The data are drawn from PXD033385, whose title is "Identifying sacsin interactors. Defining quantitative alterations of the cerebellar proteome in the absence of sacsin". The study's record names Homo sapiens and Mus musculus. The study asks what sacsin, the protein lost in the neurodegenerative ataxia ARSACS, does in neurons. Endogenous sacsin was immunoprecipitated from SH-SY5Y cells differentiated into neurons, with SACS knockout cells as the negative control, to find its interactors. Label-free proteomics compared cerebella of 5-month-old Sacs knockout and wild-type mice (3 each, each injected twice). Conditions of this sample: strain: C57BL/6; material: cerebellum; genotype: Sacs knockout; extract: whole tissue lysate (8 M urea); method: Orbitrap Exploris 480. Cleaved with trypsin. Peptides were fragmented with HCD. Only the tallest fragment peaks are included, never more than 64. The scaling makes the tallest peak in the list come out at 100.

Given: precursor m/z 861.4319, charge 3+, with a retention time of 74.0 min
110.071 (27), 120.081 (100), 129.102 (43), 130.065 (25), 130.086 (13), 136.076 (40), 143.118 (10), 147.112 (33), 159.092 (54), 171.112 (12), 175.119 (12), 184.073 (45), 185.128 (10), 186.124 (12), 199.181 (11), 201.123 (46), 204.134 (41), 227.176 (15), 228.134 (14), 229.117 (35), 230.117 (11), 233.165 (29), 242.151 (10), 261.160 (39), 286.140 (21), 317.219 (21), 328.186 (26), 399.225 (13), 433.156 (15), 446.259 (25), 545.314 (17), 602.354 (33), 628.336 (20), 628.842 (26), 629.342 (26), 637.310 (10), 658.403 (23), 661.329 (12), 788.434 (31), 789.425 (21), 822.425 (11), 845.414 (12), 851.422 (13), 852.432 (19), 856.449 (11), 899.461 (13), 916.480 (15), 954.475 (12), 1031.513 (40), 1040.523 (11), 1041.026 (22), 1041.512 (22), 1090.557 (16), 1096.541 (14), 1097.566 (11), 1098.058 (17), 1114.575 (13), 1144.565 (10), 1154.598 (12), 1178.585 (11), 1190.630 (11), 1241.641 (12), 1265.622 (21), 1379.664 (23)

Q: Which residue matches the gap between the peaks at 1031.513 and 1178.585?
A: The residue mass of phenylalanine (F) is 147.068, which matches the gap of 147.072.

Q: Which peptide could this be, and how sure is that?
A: IFVQGIMWDINSFDQWGVELGK
Confidence: high, 99%

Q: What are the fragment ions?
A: 147.112 -> y1; 204.134 -> y2; 317.219 -> y3; 446.259 -> y4; 602.354 -> y6; 788.434 -> y7; 916.480 -> y8; 1031.513 -> y9; 1178.585 -> y10; 1265.622 -> y11; 1379.664 -> y12; 261.160 -> b2; 545.314 -> b5; 658.403 -> b6; 789.425 -> b7; 1090.557 -> b9; 129.102 -> y1-H2O; 130.086 -> y1-NH3; 186.124 -> y2-H2O; 899.461 -> y8-NH3; 233.165 -> a2; 143.118 -> internal GI-CO; 171.112 -> internal GI; 201.123 -> internal DI-CO; 228.134 -> internal VQ; 229.117 -> internal DI; 286.140 -> internal GVE; 399.225 -> internal GVEL; 433.156 -> internal MWD; 120.081 -> F immonium; 159.092 -> W immonium; 230.117 -> internal DI isotope

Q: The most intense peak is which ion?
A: That peak, m/z 120.081, is F immonium: the immonium ion of phenylalanine.

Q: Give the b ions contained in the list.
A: b2, b5, b6, b7 and b9.

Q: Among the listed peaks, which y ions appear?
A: y1, y2, y3, y4, y6, y7, y8, y9, y10, y11 and y12.